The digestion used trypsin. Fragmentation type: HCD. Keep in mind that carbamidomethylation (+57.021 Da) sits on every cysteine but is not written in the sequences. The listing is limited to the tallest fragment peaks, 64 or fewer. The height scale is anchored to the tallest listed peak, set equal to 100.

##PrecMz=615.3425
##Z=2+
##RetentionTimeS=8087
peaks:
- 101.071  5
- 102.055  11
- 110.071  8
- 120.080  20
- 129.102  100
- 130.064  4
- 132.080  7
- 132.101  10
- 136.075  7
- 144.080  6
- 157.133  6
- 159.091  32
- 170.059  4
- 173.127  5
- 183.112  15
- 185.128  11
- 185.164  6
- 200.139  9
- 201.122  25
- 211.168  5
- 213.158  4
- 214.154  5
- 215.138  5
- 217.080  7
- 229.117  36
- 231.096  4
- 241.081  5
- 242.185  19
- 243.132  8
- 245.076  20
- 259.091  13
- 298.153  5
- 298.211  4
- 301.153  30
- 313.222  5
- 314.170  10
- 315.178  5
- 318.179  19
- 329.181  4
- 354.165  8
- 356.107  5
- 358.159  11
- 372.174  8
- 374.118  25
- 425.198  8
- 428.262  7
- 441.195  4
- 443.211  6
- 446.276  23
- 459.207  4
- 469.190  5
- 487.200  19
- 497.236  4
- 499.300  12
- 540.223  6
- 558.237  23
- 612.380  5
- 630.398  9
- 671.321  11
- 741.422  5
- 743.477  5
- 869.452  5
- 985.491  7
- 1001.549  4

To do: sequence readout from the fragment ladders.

Precursor at m/z 615.3425 and 2+, hence neutral mass 1228.670 Da.

y series read C-terminus first; origin at water plus a proton (19.018):
y1 132.101: +113.083 = L/I
y2 318.179: +186.078 = W
y3 446.276: +128.097 = K
y5 630.398: +184.122 = a gap that may be A + L/I (this step gives no order)
y6 743.477: +113.079 = L/I
The gap from the last y ion to the whole peptide (MH+) is 486.20, which corresponds to a stretch that the mass alone does not identify

From a start of one proton (1.007), the b ions read from the N-terminal end:
b2 229.117: +228.110 = a gap that may be D + L/I, or E + V, or M + P (this step gives no order)
b3 358.159: +129.042 = E
b4 487.200: +129.041 = E
b6 671.321: +184.121 = a gap that may be A + L/I (this step gives no order)

Joining the ladders at b 671.321 and y 630.398: 71.03 = A
Joining the ladders at b 671.321 and y 446.276: 113.09 = L/I

These singly charged ions give only part of the sequence: {228.110}EELALKWL. Mass does not tell L from I, so L stands for either.

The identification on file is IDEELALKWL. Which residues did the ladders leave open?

228.110 = ID (calculated 228.111)
Its calculated mass is 1228.670 Da, and the precursor gives 1228.670.

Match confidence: 0.99
Ions assigned: y1 (132.101), y2 (318.179), y3 (446.276), y5 (630.398), y6 (743.477), b2 (229.117), b3 (358.159), b4 (487.200), b6 (671.321), y3-H2O (428.262), b4-H2O (469.190), a2 (201.122), a4 (459.207), int LAL (298.211), int ALK (313.222), int ELA (314.170), int EEL-H2O (354.165), int DEE-H2O (356.107), int EEL (372.174), int DEE (374.118), int EELA (443.211), int ALKW (499.300), E immonium (102.055), W immonium (159.091)